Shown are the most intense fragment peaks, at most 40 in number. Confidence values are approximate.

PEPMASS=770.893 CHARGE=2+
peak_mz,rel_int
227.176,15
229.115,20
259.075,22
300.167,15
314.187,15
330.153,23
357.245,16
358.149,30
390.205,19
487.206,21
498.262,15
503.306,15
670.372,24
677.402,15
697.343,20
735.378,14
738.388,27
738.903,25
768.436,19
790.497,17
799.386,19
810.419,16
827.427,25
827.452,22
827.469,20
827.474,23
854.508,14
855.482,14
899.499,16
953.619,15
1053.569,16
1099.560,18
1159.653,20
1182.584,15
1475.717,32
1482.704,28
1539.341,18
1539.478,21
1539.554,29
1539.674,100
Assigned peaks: y5 670.372 | y7 +LA 854.508 | y9 +AQ 1053.569 | y10 +E 1182.584 | y6-CH4SO 677.402 | p-CH4SO++ 738.903
Peptide: QMVEAQLATFM(+15.99)KK
Est. probability: 0.90
Molecular formula: C67H113N17O20S2; Explained intensity: 13%; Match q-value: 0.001; Protein match: Protein S100-A9 (S100a9, P31725); Location: 40-52; Species: Mus musculus; Residues the ladder does not order: Q1-V3, A5-Q6, L7-A8, T9-K13

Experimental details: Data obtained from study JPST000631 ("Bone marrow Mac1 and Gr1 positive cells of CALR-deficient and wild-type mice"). Source organism: Mus musculus. Sample details: material: bone marrow Mac1+ Gr1+ cells; genotype: hematopoietic Calr knockout (Mx-cre;Calr f/-). Cleavage enzyme: trypsin. The mass spectrometer used for acquisition was TripleTOF 5600.